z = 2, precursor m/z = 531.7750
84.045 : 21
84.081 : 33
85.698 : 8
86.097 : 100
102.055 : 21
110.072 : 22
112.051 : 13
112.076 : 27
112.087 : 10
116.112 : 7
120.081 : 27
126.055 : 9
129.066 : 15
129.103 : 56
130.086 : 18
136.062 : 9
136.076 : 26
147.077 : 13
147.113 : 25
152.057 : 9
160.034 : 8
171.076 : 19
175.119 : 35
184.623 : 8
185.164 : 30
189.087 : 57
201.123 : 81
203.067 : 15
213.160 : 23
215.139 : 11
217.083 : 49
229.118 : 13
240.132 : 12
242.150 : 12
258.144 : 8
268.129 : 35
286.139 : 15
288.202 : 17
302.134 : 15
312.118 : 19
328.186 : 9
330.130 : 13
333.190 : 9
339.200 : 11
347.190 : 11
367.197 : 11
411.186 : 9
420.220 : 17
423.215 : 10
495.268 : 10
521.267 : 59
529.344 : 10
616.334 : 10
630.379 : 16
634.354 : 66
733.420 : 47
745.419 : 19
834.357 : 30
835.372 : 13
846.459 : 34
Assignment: SETDTQLIR - 0.99
Modified residues: none; Elemental formula: C43H75N13O18; Precursor mass error: +0.1 ppm; Protein's organism: Mus musculus; Neutral mass: 1061.535 Da; Residues whose order the peaks leave open: S1-E2, Q6-L7
Identified fragments: 84.05 imm E-H2O | 86.10 imm L/I | 102.06 imm E | 112.09 imm R-NH3 | 175.12 y1 | 189.09 a2 | 217.08 b2 | 288.20 y2 | 529.34 y4 | 630.38 y5 | 745.42 y6 | 846.46 y7

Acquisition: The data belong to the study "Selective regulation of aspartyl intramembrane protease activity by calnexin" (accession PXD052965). The sample comes from Mus musculus. Recorded for this sample: material: testis; treatment: immunoprecipitation with anti-SPPL2c beads; extract: 0.5% DDM lysate, on-bead tryptic digest. The peptides come from proteins digested with trypsin. Source instrument: Q Exactive HF.